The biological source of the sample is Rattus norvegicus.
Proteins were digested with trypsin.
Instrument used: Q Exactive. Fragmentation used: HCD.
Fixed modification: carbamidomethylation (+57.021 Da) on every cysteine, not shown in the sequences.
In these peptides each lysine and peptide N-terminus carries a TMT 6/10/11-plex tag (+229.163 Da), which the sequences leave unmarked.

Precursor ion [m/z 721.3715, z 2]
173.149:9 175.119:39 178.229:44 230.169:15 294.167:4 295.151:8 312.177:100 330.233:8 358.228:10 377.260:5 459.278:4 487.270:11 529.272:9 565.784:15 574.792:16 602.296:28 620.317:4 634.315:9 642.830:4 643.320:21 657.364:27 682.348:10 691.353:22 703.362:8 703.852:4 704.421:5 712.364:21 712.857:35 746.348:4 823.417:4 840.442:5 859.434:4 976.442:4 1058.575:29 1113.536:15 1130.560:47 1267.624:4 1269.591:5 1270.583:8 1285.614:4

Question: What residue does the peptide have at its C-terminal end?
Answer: R, that is, arginine.

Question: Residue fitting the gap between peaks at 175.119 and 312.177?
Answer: The peaks are 137.058 apart, matching histidine (H) with residue mass 137.059.

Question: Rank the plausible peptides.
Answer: QEDSGLRDHR (high, 99%)

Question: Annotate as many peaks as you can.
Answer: 175.119: y1 | 312.177: y2 | 840.442: y7 | 358.228: b1 | 487.270: b2 | 602.296: b3 | 746.348: b5 | 859.434: b6 | 1130.560: b8 | 565.784: b8^2+ | 1267.624: b9 | 634.315: b9^2+ | 294.167: y2-H2O | 295.151: y2-NH3 | 823.417: y7-NH3 | 1113.536: b8-NH3 | 330.233: a1 | 459.278: a2 | 712.364: precursor-H2O^2+ | 712.857: precursor-NH3^2+ | 230.169: tag ion

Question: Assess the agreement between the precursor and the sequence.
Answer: Referenced to the computed m/z of 721.3709, the error is +0.8 ppm.

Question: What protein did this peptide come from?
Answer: Lipid droplet-regulating VLDL assembly factor AUP1 (Aup1, A1L134), residues 79 to 88.